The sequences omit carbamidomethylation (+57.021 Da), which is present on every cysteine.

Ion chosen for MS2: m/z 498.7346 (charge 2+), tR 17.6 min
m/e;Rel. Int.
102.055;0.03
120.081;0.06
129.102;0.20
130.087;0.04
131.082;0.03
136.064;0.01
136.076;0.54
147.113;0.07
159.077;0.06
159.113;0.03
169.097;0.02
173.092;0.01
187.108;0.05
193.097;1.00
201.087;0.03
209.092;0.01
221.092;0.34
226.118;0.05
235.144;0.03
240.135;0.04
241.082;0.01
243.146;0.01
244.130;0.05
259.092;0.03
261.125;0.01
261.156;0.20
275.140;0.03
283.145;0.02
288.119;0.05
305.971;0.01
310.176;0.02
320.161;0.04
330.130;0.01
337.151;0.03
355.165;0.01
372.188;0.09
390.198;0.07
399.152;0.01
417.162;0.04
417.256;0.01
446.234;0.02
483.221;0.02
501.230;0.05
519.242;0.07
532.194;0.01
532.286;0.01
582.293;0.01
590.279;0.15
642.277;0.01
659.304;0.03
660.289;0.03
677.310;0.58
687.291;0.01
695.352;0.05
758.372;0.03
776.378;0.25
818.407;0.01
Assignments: 102.055: imm E, 129.102: y1-H2O, 130.087: y1-NH3, 131.082: int(SA-CO), 136.076: imm Y, 147.113: y1, 159.077: int(SA), 159.113: int(VS-CO), 169.097: int(VS-H2O), 173.092: int(AE-CO), 187.108: int(VS), 193.097: a2, 201.087: int(AE), 221.092: b2, 241.082: int(EE-H2O), 243.146: y2-H2O, 244.130: y2-NH3, 259.092: int(EE), 261.156: y2, 288.119: int(SAE), 320.161: b3, 330.130: int(AEE), 372.188: y3-H2O, 390.198: y3, 417.162: int(SAEE), 501.230: y4-H2O, 519.242: y4, 590.279: y5, 659.304: y6-H2O, 660.289: y6-NH3, 677.310: y6, 758.372: y7-H2O, 776.378: y7
Ranking: {"GYVSAEENK": "99%"}
Modified residues: none
Elemental formula: C42H65N11O17
Calculated mass: 995.4560 Da
Matched intensity: 89%
Cleavages seen: 7 of 8
Taxon: Clostridioides difficile

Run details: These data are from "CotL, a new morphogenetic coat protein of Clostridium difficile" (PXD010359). Sample source (organism): Clostridioides difficile 630. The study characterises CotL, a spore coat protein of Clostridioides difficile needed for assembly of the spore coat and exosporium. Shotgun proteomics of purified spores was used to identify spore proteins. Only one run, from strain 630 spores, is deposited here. Sample conditions: strain: 630; material: spores; extract: total spore proteins, urea 8 M. Peptides were produced with trypsin as the protease. Fragmentation: HCD; instrument: Q Exactive HF.